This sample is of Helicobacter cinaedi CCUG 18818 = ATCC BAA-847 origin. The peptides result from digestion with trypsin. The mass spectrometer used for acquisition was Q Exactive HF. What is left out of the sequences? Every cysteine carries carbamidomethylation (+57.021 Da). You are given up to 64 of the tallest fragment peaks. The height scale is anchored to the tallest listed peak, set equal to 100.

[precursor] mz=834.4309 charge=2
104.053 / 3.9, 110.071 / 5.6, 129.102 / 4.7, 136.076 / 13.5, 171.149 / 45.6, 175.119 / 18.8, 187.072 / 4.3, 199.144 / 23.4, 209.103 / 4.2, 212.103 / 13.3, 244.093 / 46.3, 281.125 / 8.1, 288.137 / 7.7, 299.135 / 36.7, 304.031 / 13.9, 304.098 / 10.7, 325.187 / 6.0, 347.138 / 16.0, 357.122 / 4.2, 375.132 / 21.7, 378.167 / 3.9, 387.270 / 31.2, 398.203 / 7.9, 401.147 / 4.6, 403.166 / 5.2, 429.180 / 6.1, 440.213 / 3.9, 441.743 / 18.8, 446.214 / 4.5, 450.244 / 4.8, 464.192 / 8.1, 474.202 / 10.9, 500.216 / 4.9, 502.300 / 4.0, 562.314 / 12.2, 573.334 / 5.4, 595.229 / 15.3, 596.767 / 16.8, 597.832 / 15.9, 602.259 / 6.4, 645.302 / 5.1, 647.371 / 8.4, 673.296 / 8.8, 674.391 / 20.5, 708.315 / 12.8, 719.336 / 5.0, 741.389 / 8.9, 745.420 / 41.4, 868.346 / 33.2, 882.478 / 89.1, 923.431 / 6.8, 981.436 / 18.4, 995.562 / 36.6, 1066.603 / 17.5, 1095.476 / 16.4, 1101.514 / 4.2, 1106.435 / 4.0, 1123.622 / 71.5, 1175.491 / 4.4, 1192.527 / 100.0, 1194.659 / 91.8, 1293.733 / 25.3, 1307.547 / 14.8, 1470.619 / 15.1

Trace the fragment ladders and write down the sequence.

Precursor m/z 834.4309 at 2+ works out to 1666.847 Da neutral mass.

In the y series, reading runs from the C-terminus and begins at water plus a proton (19.018):
y1 175.119: +156.101 = R
y3 387.270: +212.151 = tentatively L/I + V, order unknown
y4 502.300: +115.030 = D
y5 573.334: +71.034 = A
y7 745.420: +172.086 = tentatively A + T, order unknown
y8 882.478: +137.058 = H
y9 995.562: +113.084 = L/I
y10 1066.603: +71.041 = A
y11 1123.622: +57.019 = G
y12 1194.659: +71.037 = A
y13 1293.733: +99.074 = V
Spacing between the final y ion and MH+: 374.12 = a gap (residues unknown)

b-ion ladder, read starting at the N-terminus, from a single proton (1.007):
b ion 187.072: +186.065 = tentatively W, or A + D, or E + G, order unknown
b ion 244.093: +57.021 = G
b ion 375.132: +131.039 = M
b ion 474.202: +99.070 = V
b ion 602.259: +128.057 = tentatively Q, or A + G, order unknown
b ion 673.296: +71.037 = A
b ion 923.431: +250.135 = tentatively H + L/I, order unknown

Together the steps give <gap 186.065>GMVAGALH<gap 172.086>AD<gap 212.151>R, with each open stretch written as its mass. L is written for L/I.

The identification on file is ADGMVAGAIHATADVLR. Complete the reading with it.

Gap 186.065 -> AD (186.064)
Gap 172.086 -> AT (172.085)
Gap 212.151 -> VL (212.152)
Peptide mass: 1666.846 Da (calculated).

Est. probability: 99%
Fragment matches:
M immonium 104.053
H immonium 110.071
y1 175.119
b2 187.072
internal HA 209.103
b3 244.093
internal GMV 288.137
internal DGM 304.098
a4 347.138
b4-H2O 357.122
b4 375.132
y3 387.270
internal DGMV 403.166
y8^2+ 441.743
b5 474.202
y4 502.300
y11^2+ 562.314
y5 573.334
y12^2+ 597.832
b7 602.259
a8 645.302
y13^2+ 647.371
b8 673.296
y7 745.420
y8 882.478
b10 923.431
y9 995.562
y10 1066.603
y11 1123.622
y12 1194.659
y13 1293.733
Another precursor seems to contribute: VVYDPNLCIMCER (2+, m/z 834.88): b2 199.144, y3 464.192, y4 595.229, y5 708.315, y6 868.346, y7 981.436, y8 1095.476, y9 1192.527, y10 1307.547, y11 1470.619